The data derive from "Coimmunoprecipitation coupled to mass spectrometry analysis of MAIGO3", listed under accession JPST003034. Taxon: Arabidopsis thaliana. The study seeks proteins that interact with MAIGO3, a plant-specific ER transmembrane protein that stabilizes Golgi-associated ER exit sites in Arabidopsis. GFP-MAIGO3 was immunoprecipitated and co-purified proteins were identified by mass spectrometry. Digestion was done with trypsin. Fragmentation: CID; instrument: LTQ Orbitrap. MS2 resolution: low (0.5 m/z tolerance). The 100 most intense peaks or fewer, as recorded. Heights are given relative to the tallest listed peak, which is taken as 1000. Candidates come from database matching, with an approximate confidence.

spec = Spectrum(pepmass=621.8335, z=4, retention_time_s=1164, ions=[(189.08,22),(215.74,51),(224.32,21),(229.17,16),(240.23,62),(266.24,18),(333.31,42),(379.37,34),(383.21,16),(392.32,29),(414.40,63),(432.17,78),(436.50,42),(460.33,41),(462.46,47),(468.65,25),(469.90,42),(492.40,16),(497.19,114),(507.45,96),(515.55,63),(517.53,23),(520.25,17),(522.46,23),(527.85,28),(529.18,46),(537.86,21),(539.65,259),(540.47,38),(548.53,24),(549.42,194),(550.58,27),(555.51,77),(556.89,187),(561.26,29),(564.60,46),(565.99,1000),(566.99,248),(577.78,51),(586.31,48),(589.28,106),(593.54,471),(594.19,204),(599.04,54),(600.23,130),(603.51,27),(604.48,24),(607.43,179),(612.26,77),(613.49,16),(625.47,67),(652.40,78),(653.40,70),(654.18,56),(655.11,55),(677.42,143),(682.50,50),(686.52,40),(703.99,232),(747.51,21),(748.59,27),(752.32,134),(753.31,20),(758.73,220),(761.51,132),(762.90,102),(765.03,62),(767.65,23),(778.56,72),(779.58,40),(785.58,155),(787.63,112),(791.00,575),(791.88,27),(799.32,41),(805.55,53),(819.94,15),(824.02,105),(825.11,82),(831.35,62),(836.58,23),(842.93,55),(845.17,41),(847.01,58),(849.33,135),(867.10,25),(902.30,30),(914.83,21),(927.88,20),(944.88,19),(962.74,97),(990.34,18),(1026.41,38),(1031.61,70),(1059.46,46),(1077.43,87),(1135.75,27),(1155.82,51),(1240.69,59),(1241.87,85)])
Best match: IPEKLAFYDYIGNNPAKGGLFR via the M+1 peak
Conf.: 0.99
Other possibilities: none
PTMs: none
Explained intensity: 39%
Backbone bonds with an ion: 12 of 21
Protein: Photosystem II CP47 reaction center protein (psbB, P56777)
Taxon: Arabidopsis thaliana
Observed mass: 2483.305 Da (M+1 peak)
Annotated peaks: 492.40: y4; 549.42: y5; 748.59: y7; 565.99: y11(2+); 703.99: y13(2+); 761.51: y14(2+); 842.93: y15(2+); 758.73: y20(3+); 791.00: y21(3+); 652.40: b6; 962.74: b8; 1077.43: b9; 539.65: b9(2+); 1240.69: b10; 762.90: b13(2+); 677.42: y6 or b11(2+); 550.58: y5 iso1